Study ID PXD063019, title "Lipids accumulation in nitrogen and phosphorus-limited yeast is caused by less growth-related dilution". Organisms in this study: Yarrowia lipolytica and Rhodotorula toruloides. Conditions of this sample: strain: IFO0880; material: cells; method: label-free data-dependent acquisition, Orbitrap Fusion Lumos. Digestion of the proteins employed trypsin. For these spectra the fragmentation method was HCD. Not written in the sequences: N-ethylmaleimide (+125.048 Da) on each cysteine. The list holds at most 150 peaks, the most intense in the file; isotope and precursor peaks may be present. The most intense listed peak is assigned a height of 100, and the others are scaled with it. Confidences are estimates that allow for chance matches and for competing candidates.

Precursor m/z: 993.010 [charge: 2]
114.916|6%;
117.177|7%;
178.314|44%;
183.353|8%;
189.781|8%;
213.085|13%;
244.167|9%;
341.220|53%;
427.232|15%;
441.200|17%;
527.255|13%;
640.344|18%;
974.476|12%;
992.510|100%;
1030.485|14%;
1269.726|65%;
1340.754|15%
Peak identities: 244.17 -> y(2) +PK, 341.22 -> y(3) +P, 1269.73 -> y(11), 1340.75 -> y(12) +A
Putative peptide: GSQEGWAPSNYLQLIPPK
Est. probability: 60%
Could also be: n/a
Measured neutral mass: 1984.005 Da